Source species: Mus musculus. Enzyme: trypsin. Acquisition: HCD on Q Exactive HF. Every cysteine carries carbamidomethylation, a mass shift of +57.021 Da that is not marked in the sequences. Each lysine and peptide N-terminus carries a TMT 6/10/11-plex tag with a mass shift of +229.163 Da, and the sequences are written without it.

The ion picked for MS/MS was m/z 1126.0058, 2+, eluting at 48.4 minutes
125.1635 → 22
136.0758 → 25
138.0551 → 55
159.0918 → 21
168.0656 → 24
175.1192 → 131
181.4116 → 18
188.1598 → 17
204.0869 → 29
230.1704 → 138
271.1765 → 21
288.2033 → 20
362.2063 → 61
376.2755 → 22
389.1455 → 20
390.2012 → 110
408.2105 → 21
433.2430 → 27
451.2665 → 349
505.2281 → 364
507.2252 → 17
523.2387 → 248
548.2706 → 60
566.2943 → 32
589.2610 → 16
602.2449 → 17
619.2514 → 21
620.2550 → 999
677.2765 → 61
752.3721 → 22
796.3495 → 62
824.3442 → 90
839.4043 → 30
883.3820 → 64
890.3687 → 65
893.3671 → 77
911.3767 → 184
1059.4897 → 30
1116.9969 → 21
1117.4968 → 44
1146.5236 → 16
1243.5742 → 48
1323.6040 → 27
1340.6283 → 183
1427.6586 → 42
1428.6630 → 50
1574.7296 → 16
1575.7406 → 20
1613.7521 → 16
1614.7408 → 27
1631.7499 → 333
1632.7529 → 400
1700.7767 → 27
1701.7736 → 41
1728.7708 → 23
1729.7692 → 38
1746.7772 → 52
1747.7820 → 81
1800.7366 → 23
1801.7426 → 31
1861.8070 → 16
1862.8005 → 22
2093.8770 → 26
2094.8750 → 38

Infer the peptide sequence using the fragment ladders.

In neutral form, the 2+ precursor at m/z 1126.0058 has a mass of 2249.997 Da.

For the y series, read from the C-terminus and start from water plus a proton (19.018):
y1 175.1192: +156.1014 = R
y2 288.2033: +113.0841 = L/I
y3 451.2665: +163.0632 = Y
y4 566.2943: +115.0278 = D
y5 752.3721: +186.0778 = W
y6 839.4043: +87.0322 = S
y8 1059.4897: +220.0854 = possibly G + Y (order not shown)
y9 1146.5236: +87.0339 = S
y10 1243.5742: +97.0506 = P
y11 1340.6283: +97.0541 = P
y12 1427.6586: +87.0303 = S
y13 1574.7296: +147.0710 = F
y14 1631.7499: +57.0203 = G
y15 1746.7772: +115.0273 = perhaps D
y16 1861.8070: +115.0298 = D
The whole peptide (MH+) lies 389.20 above the last y ion, matching C(+57.02) with the terminal +229.16

b ladder, starting at 1.007 for a proton, read from the N-terminus:
b1 390.2012: +389.1939 = C(+57.02) with the terminal +229.16
b2 505.2281: +115.0269 = D
b3 620.2550: +115.0269 = perhaps D
b4 677.2765: +57.0215 = G
b5 824.3442: +147.0677 = F
b6 911.3767: +87.0325 = S
b? 1800.7366: +889.3599 = a gap that this step does not resolve
The whole peptide (MH+ - H2O) lies 432.26 above the last b ion, matching a gap that this step does not resolve

These singly charged ions give only part of the sequence: CD[115.0269]GFSPPS[220.0854]SWDYLR. Leu and Ile weigh the same, so both are written L.

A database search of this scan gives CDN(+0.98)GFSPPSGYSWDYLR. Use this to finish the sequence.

115.0269 = N(+0.98) (calculated 115.027)
220.0854 = GY (calculated 220.085)
Whole peptide: calculated 2249.989 Da, measured 2249.997.

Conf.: 99%
Annotated peaks: 175.1192: y1; 288.2033: y2; 451.2665: y3; 566.2943: y4; 752.3721: y5; 839.4043: y6; 1059.4897: y8; 1146.5236: y9; 1243.5742: y10; 1340.6283: y11; 1427.6586: y12; 1574.7296: y13; 1631.7499: y14; 1746.7772: y15; 1861.8070: y16; 390.2012: b1; 505.2281: b2; 620.2550: b3; 677.2765: b4; 824.3442: b5; 911.3767: b6; 1800.7366: b14; 271.1765: y2-NH3; 1323.6040: y11-NH3; 1613.7521: y14-H2O; 1728.7708: y15-H2O; 602.2449: b3-H2O; 893.3671: b6-H2O; 362.2063: a1; 796.3495: a5; 883.3820: a6; 1116.9969: prec-H2O++; 1117.4968: prec-NH3++; 389.1455: int(SWD); 589.2610: int(PPSGYS); 136.0758: imm(Y); 159.0918: imm(W); 230.1704: cleaved tag; 1428.6630: y12 isotope; 1575.7406: y13 isotope; 1632.7529: y14 isotope; 1729.7692: y15-H2O isotope; 1747.7820: y15 isotope; 1801.7426: b14 isotope; 1862.8005: y16 isotope